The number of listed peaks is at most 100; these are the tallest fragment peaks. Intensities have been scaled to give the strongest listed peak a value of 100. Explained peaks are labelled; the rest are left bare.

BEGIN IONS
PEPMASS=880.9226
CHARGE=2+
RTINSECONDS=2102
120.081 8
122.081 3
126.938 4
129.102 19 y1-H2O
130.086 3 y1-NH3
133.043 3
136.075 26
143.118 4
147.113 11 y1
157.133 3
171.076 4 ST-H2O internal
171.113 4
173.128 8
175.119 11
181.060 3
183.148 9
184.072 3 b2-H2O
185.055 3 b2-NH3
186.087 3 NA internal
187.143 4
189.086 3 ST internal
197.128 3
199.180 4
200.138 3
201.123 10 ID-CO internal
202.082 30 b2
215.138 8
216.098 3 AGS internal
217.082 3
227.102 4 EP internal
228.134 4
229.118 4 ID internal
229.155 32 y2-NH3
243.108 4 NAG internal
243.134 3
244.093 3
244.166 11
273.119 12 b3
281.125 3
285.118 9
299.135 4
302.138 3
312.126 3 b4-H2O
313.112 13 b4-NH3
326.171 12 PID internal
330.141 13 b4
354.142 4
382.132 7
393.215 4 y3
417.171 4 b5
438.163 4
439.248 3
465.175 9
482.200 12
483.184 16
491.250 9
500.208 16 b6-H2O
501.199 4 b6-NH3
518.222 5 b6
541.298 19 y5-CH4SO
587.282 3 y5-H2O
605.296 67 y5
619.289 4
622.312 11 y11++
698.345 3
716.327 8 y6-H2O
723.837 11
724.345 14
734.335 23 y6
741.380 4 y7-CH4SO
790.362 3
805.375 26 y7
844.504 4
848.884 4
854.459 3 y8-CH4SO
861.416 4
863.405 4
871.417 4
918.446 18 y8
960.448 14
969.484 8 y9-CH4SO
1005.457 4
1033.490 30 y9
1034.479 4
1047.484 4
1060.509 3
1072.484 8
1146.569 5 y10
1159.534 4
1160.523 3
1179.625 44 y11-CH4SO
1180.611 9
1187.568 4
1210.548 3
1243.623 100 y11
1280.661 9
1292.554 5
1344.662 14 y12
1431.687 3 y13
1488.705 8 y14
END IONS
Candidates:
1. SNAGSTPIDLAEPDM[Oxidation]VK, confident, 99%
Modifications: oxidation on M15
Formula: C73H121N19O29S
Precursor error: +0.5 ppm
Explained intensity: 64%
Backbone bonds with an ion: 13 of 16
Measured neutral mass: 1759.831 Da
Order not fixed by the main ion series: S1-N2, P13-D14, M15-V16

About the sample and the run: Protease for the digest: trypsin. Spectra were acquired by HCD fragmentation.